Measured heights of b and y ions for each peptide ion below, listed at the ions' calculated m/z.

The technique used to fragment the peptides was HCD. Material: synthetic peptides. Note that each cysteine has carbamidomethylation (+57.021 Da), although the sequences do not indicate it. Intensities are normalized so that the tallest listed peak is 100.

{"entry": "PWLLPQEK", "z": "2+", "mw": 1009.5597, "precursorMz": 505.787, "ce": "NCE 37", "msms": [[147.113,18.1,"y1"],[276.155,9.2,"y2"],[284.139,35.8,"b2"],[397.223,17.1,"b3"],[404.214,5.5,"y3"],[501.267,100.0,"y4"],[510.307,4.2,"b4"],[614.351,19.4,"y5"],[727.435,14.1,"y6"],[913.514,11.7,"y7"]]}

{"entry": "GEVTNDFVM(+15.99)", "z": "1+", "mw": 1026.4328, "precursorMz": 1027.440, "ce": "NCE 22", "msms": [[166.053,8.4,"y1"],[187.071,0.6,"b2"],[265.122,16.2,"y2"],[286.140,4.0,"b3"],[387.187,4.3,"b4"],[412.190,24.5,"y3"],[501.230,4.4,"b5"],[527.217,21.0,"y4"],[616.257,23.5,"b6"],[641.260,24.7,"y5"],[742.308,39.8,"y6"],[763.326,69.3,"b7"],[841.376,15.3,"y7"],[862.394,100.0,"b8"]]}

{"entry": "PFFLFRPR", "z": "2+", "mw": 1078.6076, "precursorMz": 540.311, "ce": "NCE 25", "msms": [[175.119,39.5,"y1"],[245.128,100.0,"b2"],[272.172,49.7,"y2"],[344.716,13.4,"y5++"],[392.197,77.3,"b3"],[418.250,69.2,"y6++"],[428.273,17.5,"y3"],[491.785,78.8,"y7++"],[505.281,17.3,"b4"],[575.341,69.8,"y4"],[652.349,7.9,"b5"],[688.425,54.8,"y5"],[808.450,49.1,"b6"],[835.494,94.7,"y6"],[905.503,11.6,"b7"],[982.562,29.7,"y7"]]}

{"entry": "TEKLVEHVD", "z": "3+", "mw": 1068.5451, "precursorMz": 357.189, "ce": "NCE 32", "msms": [[134.045,36.8,"y1"],[231.098,24.5,"b2"],[233.113,29.0,"y2"],[370.172,100.0,"y3"],[420.235,9.7,"y7++"],[472.277,24.3,"b4"],[499.215,46.3,"y4"],[598.283,36.0,"y5"],[700.388,10.6,"b6"],[711.367,45.0,"y6"]]}

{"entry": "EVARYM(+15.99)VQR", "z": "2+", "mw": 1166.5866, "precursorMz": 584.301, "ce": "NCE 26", "msms": [[175.119,56.1,"y1"],[229.118,15.6,"b2"],[434.727,11.8,"y6++"],[456.257,15.1,"b4"],[519.779,100.0,"y8++"],[549.281,11.2,"y4"],[712.345,27.3,"y5"],[993.482,46.2,"b8"]]}

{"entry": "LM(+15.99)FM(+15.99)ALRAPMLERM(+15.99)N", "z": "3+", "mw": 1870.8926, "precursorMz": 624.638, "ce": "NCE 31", "msms": [[133.061,18.7,"y1"],[261.127,28.6,"b2"],[408.195,4.2,"b3"],[436.197,3.4,"y3"],[448.230,3.5,"b7++"],[453.712,8.0,"y7++"],[483.749,4.4,"b8++"],[565.240,3.6,"y4"],[567.281,7.1,"y9++"],[623.823,7.2,"y10++"],[659.342,21.0,"y11++"],[678.324,8.6,"y5"],[732.860,22.2,"y12++"],[806.394,100.0,"y13++"],[809.364,2.8,"y6"],[879.912,21.6,"y14++"],[906.417,11.1,"y7"],[966.490,1.9,"b8"],[977.454,2.9,"y8"]]}

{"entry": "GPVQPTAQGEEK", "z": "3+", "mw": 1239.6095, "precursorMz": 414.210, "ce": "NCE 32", "msms": [[147.113,100.0,"y1"],[155.081,52.3,"b2"],[254.150,18.7,"b3"],[276.155,32.4,"y2"],[382.208,9.0,"b4"],[405.198,8.9,"y3"],[462.219,79.4,"y4"],[590.278,21.7,"y5"]]}

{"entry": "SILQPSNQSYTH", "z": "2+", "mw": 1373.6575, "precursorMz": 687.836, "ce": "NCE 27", "msms": [[156.077,1.9,"y1"],[201.123,26.5,"b2"],[257.124,1.3,"y2"],[314.207,16.9,"b3"],[418.680,0.2,"y7++"],[420.188,1.8,"y3"],[442.266,7.4,"b4"],[467.207,12.2,"y8++"],[507.220,3.6,"y4"],[531.236,3.0,"y9++"],[539.319,0.5,"b5"],[587.778,2.0,"y10++"],[635.278,1.1,"y5"],[749.321,1.4,"y6"],[836.353,3.2,"y7"],[933.406,100.0,"y8"],[1061.465,3.7,"y9"],[1174.549,4.8,"y10"]]}

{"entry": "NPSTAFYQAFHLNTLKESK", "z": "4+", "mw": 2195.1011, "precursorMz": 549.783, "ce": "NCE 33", "msms": [[147.113,22.5,"y1"],[212.103,24.3,"b2"],[234.145,54.5,"y2"],[363.187,19.6,"y3"],[406.228,4.0,"y10+++"],[429.907,7.2,"y11+++"],[466.774,3.9,"y8++"],[471.220,8.0,"b5"],[491.282,31.9,"y4"],[526.947,14.1,"y13+++"],[535.304,64.6,"y9++"],[575.970,11.0,"y14+++"],[604.366,8.7,"y5"],[608.838,36.5,"y10++"],[618.288,25.0,"b6"],[633.332,51.8,"y16+++"],[644.356,100.0,"y11++"],[705.414,9.5,"y6"],[708.386,68.4,"y12++"],[789.917,68.3,"y13++"],[819.457,34.1,"y7"],[863.452,33.0,"y14++"],[898.970,21.0,"y15++"],[932.541,35.6,"y8"],[1069.600,18.8,"y9"],[1216.668,11.0,"y10"],[1287.706,8.9,"y11"]]}

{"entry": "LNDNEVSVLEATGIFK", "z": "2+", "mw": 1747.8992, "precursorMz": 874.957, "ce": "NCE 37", "msms": [[147.113,27.4,"y1"],[228.134,41.6,"b2"],[294.181,100.0,"y2"],[343.161,41.6,"b3"],[407.265,16.1,"y3"],[457.204,9.8,"b4"],[464.287,63.0,"y4"],[565.334,57.8,"y5"],[586.247,23.0,"b5"],[636.372,54.7,"y6"],[685.315,2.5,"b6"],[765.414,34.2,"y7"],[878.498,44.4,"y8"],[977.567,17.3,"y9"],[1064.599,51.6,"y10"],[1163.667,20.2,"y11"],[1292.710,4.7,"y12"],[1406.753,2.3,"y13"],[1521.780,3.2,"y14"]]}

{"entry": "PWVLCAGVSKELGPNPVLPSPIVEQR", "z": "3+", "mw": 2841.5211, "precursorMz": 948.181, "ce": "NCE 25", "msms": [[175.119,11.4,"y1"],[284.139,27.4,"b2"],[303.178,4.9,"y2"],[383.208,24.6,"b3"],[463.259,7.8,"y8++"],[496.292,11.3,"b4"],[617.861,12.4,"y11++"],[656.323,9.4,"b5"],[727.360,8.3,"b6"],[741.425,7.1,"y6"],[751.920,27.3,"y14++"],[784.381,5.7,"b7"],[804.914,15.6,"b15++"],[883.449,16.9,"b8"],[902.974,21.6,"b17++"],[925.510,100.0,"y8"],[959.516,28.3,"b18++"],[1038.594,25.7,"y9"],[1058.592,9.6,"y20++"],[1174.126,11.0,"y22++"],[1230.668,18.0,"y23++"],[1234.715,18.8,"y11"],[1397.725,9.6,"b13"]]}